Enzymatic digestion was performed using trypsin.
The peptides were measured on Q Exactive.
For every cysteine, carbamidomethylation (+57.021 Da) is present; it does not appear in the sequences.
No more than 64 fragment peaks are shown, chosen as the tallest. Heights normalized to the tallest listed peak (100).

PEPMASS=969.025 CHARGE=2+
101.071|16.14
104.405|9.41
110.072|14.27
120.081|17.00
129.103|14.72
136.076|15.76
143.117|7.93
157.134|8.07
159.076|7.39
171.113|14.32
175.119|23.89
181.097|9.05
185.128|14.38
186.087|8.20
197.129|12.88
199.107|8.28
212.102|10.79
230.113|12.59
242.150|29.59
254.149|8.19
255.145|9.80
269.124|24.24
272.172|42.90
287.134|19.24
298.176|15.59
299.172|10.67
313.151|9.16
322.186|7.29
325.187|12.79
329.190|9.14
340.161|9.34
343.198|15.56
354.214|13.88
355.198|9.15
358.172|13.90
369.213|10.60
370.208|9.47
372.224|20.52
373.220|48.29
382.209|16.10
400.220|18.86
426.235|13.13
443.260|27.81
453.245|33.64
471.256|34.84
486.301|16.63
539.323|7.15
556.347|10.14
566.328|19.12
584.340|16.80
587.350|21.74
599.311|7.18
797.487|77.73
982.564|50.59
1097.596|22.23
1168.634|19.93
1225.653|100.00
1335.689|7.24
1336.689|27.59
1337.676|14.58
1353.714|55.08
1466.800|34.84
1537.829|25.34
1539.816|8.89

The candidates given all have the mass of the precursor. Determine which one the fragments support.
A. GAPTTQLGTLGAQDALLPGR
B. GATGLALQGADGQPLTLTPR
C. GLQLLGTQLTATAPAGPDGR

B, that is, GATGLALQGADGQPLTLTPR. The matched b and y ions number 2 for A, 18 for B and 3 for C.

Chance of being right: 0.99
Marked peaks:
| m/z | ion |
|---|---|
| 1225.653 | y12 |
| 797.487 | y7 |
| 1353.714 | y13 |
| 982.564 | y9 |
| 373.220 | y3 |
| 272.172 | y2 |
| 471.256 | b6 |
| 1466.800 | y14 |
| 453.245 | b6-18 |
| 242.150 | internal-LQ |
| 443.260 | a6 |
| 1336.689 | y13-17 |
| 1537.829 | y15 |
| 269.124 | b4-18 |
| 175.119 | y1 |
| 1097.596 | y10 |
| 587.350 | y5 |
| 372.224 | a5 |
| 1168.634 | y11 |
| 287.134 | b4 |
| 566.328 | b7-18 |
| 400.220 | b5 |
| 584.340 | b7 |
| 486.301 | y4 |
| 101.071 | a2 |
| 382.209 | b5-18 |
| 343.198 | internal-ATGL |
| 185.128 | internal-LA |
| 171.113 | internal-GL |
| 230.113 | b3 |
| 212.102 | b3-18 |
| 299.172 | internal-LQG |
| 556.347 | a7 |
| 255.145 | y2-17 |
| 370.208 | internal-ALQG |
| 181.097 | internal-TP-18 |
| 199.107 | internal-TP |
| 186.087 | internal-QG |
| 157.134 | internal-LA-28 |
| 143.117 | internal-GL-28 |
| 159.076 | internal-TG |
| 1335.689 | y13-18 |